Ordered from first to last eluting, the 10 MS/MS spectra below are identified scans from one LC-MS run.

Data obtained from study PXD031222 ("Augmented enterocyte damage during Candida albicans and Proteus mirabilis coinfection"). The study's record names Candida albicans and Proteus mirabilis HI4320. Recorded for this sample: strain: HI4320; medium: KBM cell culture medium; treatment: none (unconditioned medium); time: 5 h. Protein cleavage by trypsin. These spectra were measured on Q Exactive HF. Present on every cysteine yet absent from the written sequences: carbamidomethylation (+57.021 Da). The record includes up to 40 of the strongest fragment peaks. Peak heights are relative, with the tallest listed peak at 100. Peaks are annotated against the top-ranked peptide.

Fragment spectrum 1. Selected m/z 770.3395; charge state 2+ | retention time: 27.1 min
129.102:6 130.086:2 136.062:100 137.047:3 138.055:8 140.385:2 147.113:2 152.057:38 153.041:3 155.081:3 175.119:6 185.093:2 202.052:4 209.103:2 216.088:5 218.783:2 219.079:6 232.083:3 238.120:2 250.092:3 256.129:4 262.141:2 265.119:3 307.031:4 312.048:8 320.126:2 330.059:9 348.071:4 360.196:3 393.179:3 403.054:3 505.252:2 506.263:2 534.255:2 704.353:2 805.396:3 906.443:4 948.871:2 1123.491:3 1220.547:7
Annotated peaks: 175.119: y1 +R, 505.252: y4 +CGL, 704.353: y6 +QA, 805.396: y7 +T, 906.443: y8 +T, 1123.491: y10 +GC, 1220.547: y11 +P, 219.079: b2 +AM[Oxidation], 320.126: b3 +T, 155.081: b2-CH4SO, 256.129: b3-CH4SO
Assignment: AM[Oxidation]TPGCTTQACGLR, probability 90%
Molecular formula: C59H102N20O22S3; Calculated monoisotopic mass: 1538.6640 Da; Cleavages seen: 8 of 13

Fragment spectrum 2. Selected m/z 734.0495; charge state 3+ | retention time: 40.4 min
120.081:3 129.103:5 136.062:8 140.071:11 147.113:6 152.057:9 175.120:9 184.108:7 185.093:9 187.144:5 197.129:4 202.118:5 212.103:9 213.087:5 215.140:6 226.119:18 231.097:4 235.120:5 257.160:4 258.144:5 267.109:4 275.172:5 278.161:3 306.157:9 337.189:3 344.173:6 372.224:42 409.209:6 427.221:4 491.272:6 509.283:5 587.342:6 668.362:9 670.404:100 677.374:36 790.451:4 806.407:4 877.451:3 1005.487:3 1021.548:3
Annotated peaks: 147.113: y1 +K, 275.172: y2 +Q, 372.224: y3 +P, 509.283: y4 +H, 677.374: y6 +PA, 790.451: y7 +I, 129.103: y1-H2O, 257.160: y2-H2O, 258.144: y2-NH3, 491.272: y4-H2O, 212.103: b2-H2O, 213.087: b2-NH3, 427.221: b4-NH3, 668.362: b6-H2O, 806.407: b7-NH3, 877.451: b8-NH3, 202.118: a2, 306.157: internal PAH
Assignment: QTLTIEHAQGTTEIPAHPQK, probability 90%
Molecular formula: C95H154N28O32; Calculated monoisotopic mass: 2199.1284 Da; Cleavages seen: 6 of 19

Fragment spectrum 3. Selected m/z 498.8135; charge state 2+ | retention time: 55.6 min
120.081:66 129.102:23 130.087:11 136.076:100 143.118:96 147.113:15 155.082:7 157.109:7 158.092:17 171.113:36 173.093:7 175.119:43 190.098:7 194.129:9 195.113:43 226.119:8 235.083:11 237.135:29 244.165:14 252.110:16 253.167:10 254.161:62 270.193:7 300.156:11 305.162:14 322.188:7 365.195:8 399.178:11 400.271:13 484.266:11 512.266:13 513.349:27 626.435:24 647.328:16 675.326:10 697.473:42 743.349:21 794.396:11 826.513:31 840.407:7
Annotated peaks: 147.113: y1 +K, 244.165: y2 +P, 400.271: y3 +R, 513.349: y4 +L, 626.435: y5 +L, 697.473: y6 +A, 826.513: y7 +E, 171.113: b2 +GL, 300.156: b3 +E, 129.102: y1-H2O, 130.087: y1-NH3, 143.118: a2
Assignment: GLEALLRPK, probability 99%
Molecular formula: C45H81N13O12; Calculated monoisotopic mass: 995.6128 Da; Cleavages seen: 7 of 8

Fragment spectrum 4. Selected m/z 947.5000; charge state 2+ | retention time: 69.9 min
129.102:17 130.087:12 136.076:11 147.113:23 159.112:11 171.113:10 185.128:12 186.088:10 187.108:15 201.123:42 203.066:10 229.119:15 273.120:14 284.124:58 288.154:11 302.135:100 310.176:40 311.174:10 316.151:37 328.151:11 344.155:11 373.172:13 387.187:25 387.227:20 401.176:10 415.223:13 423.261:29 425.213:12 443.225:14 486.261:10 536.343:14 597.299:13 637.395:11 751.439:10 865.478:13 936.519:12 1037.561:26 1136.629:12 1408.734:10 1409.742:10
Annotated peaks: 147.113: y1 +K, 310.176: y2 +Y, 423.261: y3 +I, 536.343: y4 +I, 637.395: y5 +T, 751.439: y6 +N, 865.478: y7 +N, 936.519: y8 +A, 1037.561: y9 +T, 1136.629: y10 +V, 1408.734: y13 +SGQ, 187.108: b2 +VS, 302.135: b3 +D, 415.223: b4 +I, 486.261: b5 +A, 129.102: y1-H2O, 130.087: y1-NH3, 284.124: b3-H2O, 159.112: a2, 387.227: a4, 185.128: internal IA, 186.088: internal GQ, 201.123: internal VT, 203.066: internal SD, 229.119: internal DI, 273.120: internal SGQ, 316.151: internal SDI, 344.155: internal ASGQ, 387.187: internal SDIA, 401.176: internal TANN, 443.225: internal NNTI, 136.076: imm Y, 1409.742: y13 M+1
Assignment: VSDIASGQVTANNTIIYK, probability 99%
Molecular formula: C82H136N22O29; Calculated monoisotopic mass: 1892.9844 Da; Cleavages seen: 14 of 17

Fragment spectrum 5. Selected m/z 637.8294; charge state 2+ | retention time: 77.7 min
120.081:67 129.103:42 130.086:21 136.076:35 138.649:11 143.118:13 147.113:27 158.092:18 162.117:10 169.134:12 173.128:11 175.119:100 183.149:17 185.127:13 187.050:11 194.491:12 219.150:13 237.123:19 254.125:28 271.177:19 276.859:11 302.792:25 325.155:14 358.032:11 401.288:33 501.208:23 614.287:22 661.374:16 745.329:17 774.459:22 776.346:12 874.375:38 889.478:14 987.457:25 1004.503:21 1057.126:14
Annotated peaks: 175.119: y1 +R, 401.288: y3 +LI, 661.374: y5 +ME, 774.459: y6 +L, 889.478: y7 +D, 1004.503: y8 +D, 501.208: b4, 614.287: b5 +L, 745.329: b6 +M, 874.375: b7 +E, 987.457: b8 +L, 158.092: y1-NH3, 271.177: y2-NH3, 254.125: b2-NH3
Assignment: NRDDLMELIR, probability 99%
Molecular formula: C52H91N17O18S; Calculated monoisotopic mass: 1273.6449 Da; Cleavages seen: 8 of 9

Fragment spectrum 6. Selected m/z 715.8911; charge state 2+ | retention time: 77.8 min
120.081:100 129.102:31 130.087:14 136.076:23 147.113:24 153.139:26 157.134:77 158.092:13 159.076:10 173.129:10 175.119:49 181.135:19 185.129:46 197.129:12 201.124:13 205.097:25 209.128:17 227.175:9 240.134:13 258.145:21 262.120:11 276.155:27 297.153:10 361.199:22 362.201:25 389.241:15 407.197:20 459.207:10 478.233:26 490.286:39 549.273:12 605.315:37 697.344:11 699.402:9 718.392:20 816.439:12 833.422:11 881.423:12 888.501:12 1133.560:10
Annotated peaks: 147.113: y1 +K, 276.155: y2 +E, 389.241: y3 +L, 1133.560: y10, 227.175: b2 +II, 129.102: y1-H2O, 130.087: y1-NH3, 258.145: y2-H2O
Assignment: IIASDIDTNVLEK, probability 90%
Molecular formula: C62H107N15O23; Calculated monoisotopic mass: 1429.7664 Da; Cleavages seen: 5 of 12
Probably co-isolated: FGGTSVANFAAMEK, charge 2, m/z 715.34; its peaks: 205.097: b2, 262.120: b3, 407.197: y3, 478.233: y4, 549.273: y5, 881.423: y8

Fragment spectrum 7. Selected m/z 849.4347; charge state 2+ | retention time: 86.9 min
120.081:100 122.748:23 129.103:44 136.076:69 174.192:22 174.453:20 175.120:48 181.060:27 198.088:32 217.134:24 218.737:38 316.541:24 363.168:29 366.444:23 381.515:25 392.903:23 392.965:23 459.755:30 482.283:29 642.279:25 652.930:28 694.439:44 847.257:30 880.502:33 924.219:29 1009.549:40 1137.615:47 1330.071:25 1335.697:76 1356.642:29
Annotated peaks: 175.120: y1 +R, 482.283: y4 +GHL, 694.439: y6 +LV, 880.502: y8 +AD, 1009.549: y9 +E, 1137.615: y11 +GA, 1335.697: y13 +PT, 363.168: b3 +QSF, 198.088: b2-H2O, 120.081: imm F
Assignment: QSFPTGAEADLVGHLR, probability 90%
Molecular formula: C74H116N22O24; Calculated monoisotopic mass: 1696.8533 Da; Cleavages seen: 7 of 15

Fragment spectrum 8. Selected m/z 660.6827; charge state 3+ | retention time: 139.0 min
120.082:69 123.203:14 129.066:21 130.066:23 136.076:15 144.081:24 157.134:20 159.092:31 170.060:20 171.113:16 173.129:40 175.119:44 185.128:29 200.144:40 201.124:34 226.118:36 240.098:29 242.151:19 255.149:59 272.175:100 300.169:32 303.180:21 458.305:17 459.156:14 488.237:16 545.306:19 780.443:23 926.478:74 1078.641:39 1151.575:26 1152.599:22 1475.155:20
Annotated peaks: 175.119: y1 +R, 303.180: y3 +GA, 545.306: y5 +IE, 926.478: y8 +PFH, 1151.575: y10 +PQ, 300.169: b2 +WL, 272.175: a2, 129.066: internal GA, 173.129: internal VT-CO, 201.124: internal VT, 226.118: internal PQ, 120.082: imm F, 159.092: imm W
Assignment: WLVTVETPQPFHIEGAR, probability 90%
Molecular formula: C92H138N24O25; Calculated monoisotopic mass: 1979.0265 Da; Cleavages seen: 6 of 16

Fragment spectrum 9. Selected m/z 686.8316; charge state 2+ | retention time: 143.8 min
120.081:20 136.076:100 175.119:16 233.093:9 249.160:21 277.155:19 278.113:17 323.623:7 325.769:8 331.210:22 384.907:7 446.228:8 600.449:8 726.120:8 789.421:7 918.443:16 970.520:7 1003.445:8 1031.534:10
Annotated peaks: 175.119: y1 +R, 331.210: y3 +GV, 446.228: y4 +D, 278.113: b2 +YN, 789.421: y7-CH4SO, 120.081: imm F, 136.076: imm Y
Assignment: YNIEM[Oxidation]FLDGVR, probability 90%
Molecular formula: C61H93N15O19S; Calculated monoisotopic mass: 1371.6493 Da; Cleavages seen: 4 of 10

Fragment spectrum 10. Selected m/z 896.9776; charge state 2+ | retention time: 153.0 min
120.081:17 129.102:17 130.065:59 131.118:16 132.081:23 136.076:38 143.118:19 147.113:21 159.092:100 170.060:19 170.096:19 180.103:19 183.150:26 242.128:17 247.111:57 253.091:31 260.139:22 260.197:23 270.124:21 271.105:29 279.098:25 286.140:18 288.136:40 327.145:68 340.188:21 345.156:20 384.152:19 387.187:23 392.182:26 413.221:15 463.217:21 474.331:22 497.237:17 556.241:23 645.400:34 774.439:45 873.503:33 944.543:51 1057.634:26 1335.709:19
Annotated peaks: 147.113: y1 +K, 260.197: y2 +I, 474.331: y4 +TL, 645.400: y6 +GN, 774.439: y7 +E, 873.503: y8 +V, 944.543: y9 +A, 1057.634: y10 +L, 1335.709: y12 +DY, 288.136: b2 +WT, 345.156: b3 +G, 129.102: y1-H2O, 270.124: b2-H2O, 327.145: b3-H2O, 260.139: a2, 279.098: internal DY, 286.140: internal GID, 387.187: internal TGID, 392.182: internal IDY, 463.217: internal DYLA, 136.076: imm Y, 159.092: imm W
Assignment: WTGIDYLAVEGNTLIK, probability 99%
Molecular formula: C83H129N19O25; Calculated monoisotopic mass: 1791.9407 Da; Cleavages seen: 11 of 15